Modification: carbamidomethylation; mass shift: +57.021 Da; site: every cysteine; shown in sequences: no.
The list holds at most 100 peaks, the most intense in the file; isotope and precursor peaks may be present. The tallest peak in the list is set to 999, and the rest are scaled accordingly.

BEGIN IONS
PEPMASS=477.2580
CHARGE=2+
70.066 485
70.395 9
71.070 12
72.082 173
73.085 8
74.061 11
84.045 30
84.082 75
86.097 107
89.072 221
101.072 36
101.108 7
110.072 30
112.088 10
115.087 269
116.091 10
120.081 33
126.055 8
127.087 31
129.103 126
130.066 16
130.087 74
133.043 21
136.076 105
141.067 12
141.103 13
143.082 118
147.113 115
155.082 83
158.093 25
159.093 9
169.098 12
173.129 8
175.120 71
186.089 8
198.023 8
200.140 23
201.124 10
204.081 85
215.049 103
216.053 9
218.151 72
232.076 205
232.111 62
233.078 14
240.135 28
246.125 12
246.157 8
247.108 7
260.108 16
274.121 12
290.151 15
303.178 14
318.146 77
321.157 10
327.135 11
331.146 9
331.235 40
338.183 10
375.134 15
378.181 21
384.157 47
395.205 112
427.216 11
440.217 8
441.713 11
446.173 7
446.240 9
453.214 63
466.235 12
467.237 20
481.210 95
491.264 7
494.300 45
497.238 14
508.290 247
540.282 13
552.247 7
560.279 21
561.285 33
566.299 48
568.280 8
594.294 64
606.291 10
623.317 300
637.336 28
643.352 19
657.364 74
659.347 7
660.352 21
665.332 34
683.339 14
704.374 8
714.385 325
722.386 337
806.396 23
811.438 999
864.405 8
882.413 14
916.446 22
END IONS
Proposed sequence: AAPGYYLAK
Chance of being right: 99%
Lower-ranked matches: none
Chemical formula: C46H68N10O12
Calculated monoisotopic mass: 952.5018 Da
Precursor mass error: -0.4 ppm
Bond coverage: 7 of 8
Peak assignments:
ion	m/z
y7	811.438
immonium P	70.066
y6	714.385
a2	115.087
y1-H2O	129.103
b2	143.082
y1	147.113
immonium L/I	86.097
immonium Y	136.076
internal-PGYY	481.210
internal-PG	155.082
internal-PGY	318.146
immonium K-NH3	84.082
y5	657.364
y1-NH3	130.087
y2	218.151
internal-PGYYL	594.294
internal-GYY	384.157
y4	494.300
y3	331.235
internal-PGYYLA	665.332
internal-PG-CO	127.087
b3	240.135
y2-H2O	200.140
internal-GYYL	497.238
internal-AP-CO	141.103
immonium P iso1	71.070
internal-AP	169.098
internal-YY	327.135
y2-NH3	201.124
a2 iso1	116.091
internal-YYL	440.217
immonium K	101.108

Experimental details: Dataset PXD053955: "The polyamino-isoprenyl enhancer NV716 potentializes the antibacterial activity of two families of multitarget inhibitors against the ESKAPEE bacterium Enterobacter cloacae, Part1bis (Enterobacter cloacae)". Species of origin: Enterobacter cloacae. Sample conditions: strain: ATCC 23355; material: cell lysate; extract: streptavidin enrichment of click-labelled proteins. Digestion of the proteins employed trypsin. Spectra from Q Exactive Plus. These are deconvoluted peaks, so an ion of higher charge, the precursor included, can appear at its 1+ m/z.